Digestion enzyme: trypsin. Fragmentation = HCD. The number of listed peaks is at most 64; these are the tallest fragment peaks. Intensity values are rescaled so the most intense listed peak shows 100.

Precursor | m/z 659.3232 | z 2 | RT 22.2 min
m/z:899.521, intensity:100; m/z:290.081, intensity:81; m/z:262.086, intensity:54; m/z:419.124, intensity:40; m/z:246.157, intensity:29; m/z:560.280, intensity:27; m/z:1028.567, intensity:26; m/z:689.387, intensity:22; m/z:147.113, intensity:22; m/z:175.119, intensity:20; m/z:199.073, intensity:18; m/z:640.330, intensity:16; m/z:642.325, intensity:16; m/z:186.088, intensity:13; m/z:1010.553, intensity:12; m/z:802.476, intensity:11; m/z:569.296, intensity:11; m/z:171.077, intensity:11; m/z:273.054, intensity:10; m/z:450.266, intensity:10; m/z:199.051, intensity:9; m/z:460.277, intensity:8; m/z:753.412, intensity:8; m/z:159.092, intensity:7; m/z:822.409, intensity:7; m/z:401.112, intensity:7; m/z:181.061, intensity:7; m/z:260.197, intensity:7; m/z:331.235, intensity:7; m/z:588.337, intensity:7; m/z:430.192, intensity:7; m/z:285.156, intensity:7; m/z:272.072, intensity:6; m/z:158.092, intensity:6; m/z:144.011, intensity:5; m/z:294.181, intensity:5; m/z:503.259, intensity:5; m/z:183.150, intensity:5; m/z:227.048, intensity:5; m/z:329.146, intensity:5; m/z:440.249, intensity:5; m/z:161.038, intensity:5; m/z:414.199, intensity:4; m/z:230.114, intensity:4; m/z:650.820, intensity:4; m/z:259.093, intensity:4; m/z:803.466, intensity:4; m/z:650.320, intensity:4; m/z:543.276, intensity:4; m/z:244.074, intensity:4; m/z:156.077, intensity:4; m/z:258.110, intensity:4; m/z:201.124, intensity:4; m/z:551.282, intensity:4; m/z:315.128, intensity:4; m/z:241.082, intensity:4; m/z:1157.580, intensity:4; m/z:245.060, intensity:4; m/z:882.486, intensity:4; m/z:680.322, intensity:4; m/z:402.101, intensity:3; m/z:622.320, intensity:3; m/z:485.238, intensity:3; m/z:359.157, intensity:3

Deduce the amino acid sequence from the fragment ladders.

The 2+ precursor at m/z 659.3232 corresponds to a neutral mass of 1316.632 Da.

Reading the y ions from the C-terminus, with water plus a proton (19.018) as the start:
y1 147.113: +128.095 = K
y2 260.197: +113.084 = L/I
y3 331.235: +71.038 = A
y4 460.277: +129.042 = E
y5 588.337: +128.060 = Q
y6 689.387: +101.050 = T
y7 802.476: +113.089 = L/I
y8 899.521: +97.045 = P
y9 1028.567: +129.046 = E
Whole peptide (MH+) minus the last y ion: 289.07 = possibly C(+57.02) + E (order not shown)

Here is the b series, read from the N-terminus and starting from a proton (1.007):
b2 290.081: +289.074 = possibly C(+57.02) + E (order not shown)
b3 419.124: +129.043 = E

These singly charged ions give only part of the sequence: [gap 289.074]EPLTQEALK. Any L could be I.

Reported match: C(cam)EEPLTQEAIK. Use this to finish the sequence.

C(cam)E weighs 289.073, for the gap of 289.074.
Peptide mass: 1316.628 Da (calculated).

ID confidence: confident, 99%
Marked peaks:
m/z 147.11: y1
m/z 230.11: internal TQ
m/z 241.08: internal EE-18
m/z 258.11: internal QE
m/z 259.09: internal EE
m/z 260.20: y2
m/z 262.09: a2
m/z 272.07: b2-18
m/z 290.08: b2
m/z 329.15: internal QEA
m/z 331.24: y3
m/z 359.16: internal TQE
m/z 401.11: b3-18
m/z 419.12: b3
m/z 430.19: internal TQEA
m/z 440.25: internal PLTQ
m/z 450.27: y8^2
m/z 460.28: y4
m/z 569.30: internal PLTQE
m/z 588.34: y5
m/z 640.33: internal PLTQEA
m/z 650.32: precursor-18^2
m/z 650.82: precursor-18^2+i
m/z 689.39: y6
m/z 802.48: y7
m/z 899.52: y8
m/z 1010.55: y9-18
m/z 1028.57: y9